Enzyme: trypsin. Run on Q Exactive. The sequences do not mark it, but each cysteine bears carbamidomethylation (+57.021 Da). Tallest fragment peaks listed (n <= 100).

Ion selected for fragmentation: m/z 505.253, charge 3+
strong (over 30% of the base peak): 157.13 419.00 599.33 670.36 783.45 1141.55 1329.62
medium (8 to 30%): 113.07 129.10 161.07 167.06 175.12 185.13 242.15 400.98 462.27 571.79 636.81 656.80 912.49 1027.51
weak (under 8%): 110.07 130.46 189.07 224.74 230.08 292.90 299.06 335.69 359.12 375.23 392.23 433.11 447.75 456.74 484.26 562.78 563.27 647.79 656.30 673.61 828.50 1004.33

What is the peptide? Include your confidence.
ALGMNDELAHSSIR (high)

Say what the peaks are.
110.07 is imm. H; 157.13 is a2; 161.07 is internal GM-CO; 175.12 is y1; 185.13 is b2; 189.07 is internal GM; 230.08 is internal ND; 242.15 is b3; 335.69 is y6++; 359.12 is internal NDE; 375.23 is y3; 392.23 is y7++; 447.75 is y8-H2O++; 456.74 is y8++; 462.27 is y4; 562.78 is y10-NH3++; 599.33 is y5; 636.81 is y11++; 656.30 is y12-H2O++; 656.80 is y12-NH3++; 670.36 is y6; 783.45 is y7; 912.49 is y8; 1027.51 is y9; 1141.55 is y10; 1329.62 is y12

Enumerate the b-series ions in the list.
b2 and b3.

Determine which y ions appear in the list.
y1, y3, y4, y5, y6, y7, y8, y9, y10, y11 and y12.

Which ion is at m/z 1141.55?
The signal at m/z 1141.55 corresponds to y10, namely the last 10 residues (NDELAHSSIR), charge 1+.